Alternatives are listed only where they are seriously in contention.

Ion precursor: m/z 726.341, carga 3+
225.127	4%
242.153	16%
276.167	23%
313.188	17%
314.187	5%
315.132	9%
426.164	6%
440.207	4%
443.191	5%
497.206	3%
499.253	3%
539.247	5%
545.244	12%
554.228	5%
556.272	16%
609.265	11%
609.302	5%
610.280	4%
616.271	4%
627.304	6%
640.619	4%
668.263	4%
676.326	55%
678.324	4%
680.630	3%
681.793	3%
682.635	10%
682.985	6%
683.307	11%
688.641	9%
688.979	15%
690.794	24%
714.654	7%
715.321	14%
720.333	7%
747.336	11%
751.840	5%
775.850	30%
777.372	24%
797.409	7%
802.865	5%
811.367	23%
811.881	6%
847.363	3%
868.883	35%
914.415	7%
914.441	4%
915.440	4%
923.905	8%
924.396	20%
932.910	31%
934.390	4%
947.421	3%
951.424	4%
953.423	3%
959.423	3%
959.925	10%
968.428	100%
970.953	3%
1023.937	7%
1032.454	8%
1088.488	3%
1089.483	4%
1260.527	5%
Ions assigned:
m/z 276.167: y2 +TR
m/z 676.326: y6
m/z 777.372: y7 +T
m/z 914.441: y8 +H
m/z 1088.488: y9 +C(+71.04)
m/z 609.265: y10^2 +E
m/z 690.794: y11^2 +Y
m/z 747.336: y12^2 +I
m/z 775.850: y13^2 +G
m/z 811.367: y14^2 +A
m/z 868.883: y15^2 +D
m/z 932.910: y16^2 +Q
m/z 968.428: y17^2 +A
m/z 1032.454: y18^2 +Q
m/z 688.641: y18^3
m/z 242.153: b2 +LQ
m/z 313.188: b3 +A
m/z 556.272: b5 +QD
m/z 627.304: b6 +A
m/z 797.409: b8 +GI
m/z 951.424: b17^2
m/z 681.793: y11-18^2
m/z 802.865: y14-17^2
m/z 923.905: y16-18^2
m/z 924.396: y16-17^2
m/z 959.423: y17-18^2
m/z 959.925: y17-17^2
m/z 1023.937: y18-17^2
m/z 225.127: b2-17
m/z 539.247: b5-17
m/z 609.302: b6-18
m/z 610.280: b6-17
m/z 720.333: prec-18^3
m/z 315.132: int(AQD)
m/z 443.191: int(QAQD)
m/z 688.979: y18^3 iso1
m/z 1089.483: y9 iso1
Candidates, best first:
#1 LQAQDAGIYEC(+71.04)HTPSTDTR (99%)
Monoisotopic mass: 2175.9855 Da
Species: Homo sapiens
Measured neutral mass: 2176.001 Da
Stretches of unproven order: P14-D17, T18-R19

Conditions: The sample was taken from Homo sapiens. The sample: material: cerebral cortex; clinical group: Alzheimer disease; extract: sarkosyl-insoluble fraction. Proteolysis: trypsin. Instrument of acquisition: timsTOF Pro.